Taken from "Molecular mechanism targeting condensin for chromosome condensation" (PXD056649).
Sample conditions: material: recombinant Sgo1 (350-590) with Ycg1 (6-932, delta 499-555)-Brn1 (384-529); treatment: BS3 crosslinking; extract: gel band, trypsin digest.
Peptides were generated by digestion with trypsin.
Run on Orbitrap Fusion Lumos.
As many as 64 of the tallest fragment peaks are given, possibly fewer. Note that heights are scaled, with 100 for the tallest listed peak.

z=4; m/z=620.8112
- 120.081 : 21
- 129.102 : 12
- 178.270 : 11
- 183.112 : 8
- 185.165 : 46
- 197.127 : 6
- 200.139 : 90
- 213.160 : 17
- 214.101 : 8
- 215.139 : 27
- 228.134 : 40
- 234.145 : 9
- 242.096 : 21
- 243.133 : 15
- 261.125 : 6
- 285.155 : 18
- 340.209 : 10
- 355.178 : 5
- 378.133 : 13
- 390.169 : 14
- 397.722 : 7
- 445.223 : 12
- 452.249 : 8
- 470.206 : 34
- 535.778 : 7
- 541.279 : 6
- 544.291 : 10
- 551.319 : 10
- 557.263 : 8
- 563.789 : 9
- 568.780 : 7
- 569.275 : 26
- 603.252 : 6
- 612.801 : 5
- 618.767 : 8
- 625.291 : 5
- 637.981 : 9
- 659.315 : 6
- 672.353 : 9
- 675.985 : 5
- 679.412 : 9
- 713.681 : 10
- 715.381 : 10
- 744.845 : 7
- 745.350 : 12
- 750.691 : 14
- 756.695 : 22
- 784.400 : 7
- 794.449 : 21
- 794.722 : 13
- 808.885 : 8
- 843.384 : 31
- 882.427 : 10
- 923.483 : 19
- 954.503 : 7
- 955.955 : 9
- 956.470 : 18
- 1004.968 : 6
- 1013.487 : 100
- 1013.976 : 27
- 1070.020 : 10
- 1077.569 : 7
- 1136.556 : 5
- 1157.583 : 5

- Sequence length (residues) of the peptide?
  It contains 21 residues.

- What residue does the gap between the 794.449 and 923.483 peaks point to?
  Measured gap 129.034 versus residue mass 129.043: a match to glutamate (E).

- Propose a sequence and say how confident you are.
  VLEIDFFKTDDSFEDKVFASK (prob. 99%)

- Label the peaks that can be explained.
  120.08 = imm. F; 129.10 = y1-H2O; 185.17 = a2; 213.16 = b2; 215.14 = int. LE-CO; 234.15 = y2; 243.13 = int. LE; 340.21 = y6²⁺; 397.72 = y7²⁺; 452.25 = y4; 535.78 = y9²⁺; 551.32 = y5; 675.99 = y17³⁺; 679.41 = y6; 713.68 = y18³⁺; 744.85 = y13²⁺; 745.35 = y13²⁺+i; 756.70 = y19³⁺; 794.45 = y7; 808.89 = y14²⁺; 882.43 = y15²⁺; 923.48 = y8; 955.96 = y16²⁺; 1004.97 = y17-NH3²⁺; 1013.49 = y17²⁺; 1070.02 = y18²⁺; 1157.58 = y10

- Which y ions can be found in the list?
  y2, y4, y5, y6, y7, y8, y9, y10, y13, y14, y15, y16, y17, y18 and y19.

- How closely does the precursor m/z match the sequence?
  The computed m/z is 620.8112; the error is therefore -0.1 ppm.

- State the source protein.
  Condensin complex subunit 2 (BRN1, P38170), residues 458 to 478.

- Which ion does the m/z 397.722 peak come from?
  The ion at m/z 397.722 is y7²⁺, corresponding to the last 7 residues (DKVFASK), charge 2+.